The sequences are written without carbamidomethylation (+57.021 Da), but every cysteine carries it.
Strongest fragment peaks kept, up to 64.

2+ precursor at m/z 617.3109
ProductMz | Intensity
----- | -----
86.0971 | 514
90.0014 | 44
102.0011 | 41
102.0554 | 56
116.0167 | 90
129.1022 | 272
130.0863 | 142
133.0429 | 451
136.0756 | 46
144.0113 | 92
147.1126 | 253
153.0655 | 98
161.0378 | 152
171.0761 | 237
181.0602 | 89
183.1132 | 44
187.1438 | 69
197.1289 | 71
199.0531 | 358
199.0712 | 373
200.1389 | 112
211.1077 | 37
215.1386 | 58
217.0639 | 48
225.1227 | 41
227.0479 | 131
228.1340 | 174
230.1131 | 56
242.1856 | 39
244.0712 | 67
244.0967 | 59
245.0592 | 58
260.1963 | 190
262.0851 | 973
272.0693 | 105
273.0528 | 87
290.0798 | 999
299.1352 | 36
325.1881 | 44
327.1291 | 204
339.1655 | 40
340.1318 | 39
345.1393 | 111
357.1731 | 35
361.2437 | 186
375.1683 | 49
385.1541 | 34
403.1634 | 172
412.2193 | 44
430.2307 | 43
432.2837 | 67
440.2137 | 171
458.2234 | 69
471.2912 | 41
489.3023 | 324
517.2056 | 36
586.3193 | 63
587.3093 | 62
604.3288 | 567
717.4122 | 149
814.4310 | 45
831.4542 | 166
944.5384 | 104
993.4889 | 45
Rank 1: CEININ[Deamidated]GATLK (high, 99%)
PTMs: deamidation on N6 | Molecular formula: C51H88N14O19S | Calculated monoisotopic mass: 1232.6071 Da | Precursor error: +0.1 ppm | Share of listed intensity explained: 70% | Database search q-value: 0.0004 | Residues whose order the peaks leave open: C1-E2
Identified fragments:
- 86.0971: immonium L/I
- 102.0554: immonium E
- 129.1022: y1-H2O
- 130.0863: y1-NH3
- 133.0429: a1
- 147.1126: y1
- 187.1438: int(TL-CO)
- 197.1289: int(TL-H2O)
- 200.1389: int(IN-CO)
- 215.1386: int(TL)
- 228.1340: int(IN)
- 230.1131: int(GAT)
- 242.1856: y2-H2O
- 260.1963: y2
- 262.0851: a2
- 272.0693: b2-H2O
- 290.0798: b2
- 339.1655: int(EIN-H2O)
- 345.1393: int(N[Deamidated]GAT)
- 357.1731: int(EIN)
- 361.2437: y3
- 375.1683: a3
- 385.1541: b3-H2O
- 403.1634: b3
- 432.2837: y4
- 471.2912: y5-H2O
- 489.3023: y5
- 517.2056: b4
- 586.3193: y6-H2O
- 604.3288: y6
- 717.4122: y7
- 814.4310: y8-NH3
- 831.4542: y8
- 944.5384: y9

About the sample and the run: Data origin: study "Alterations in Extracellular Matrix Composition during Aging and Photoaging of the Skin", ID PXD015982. Origin (species): Homo sapiens. Sample conditions: material: skin, forearm (sun-exposed). The peptides come from proteins digested with trypsin. Data were collected on LTQ Orbitrap Velos.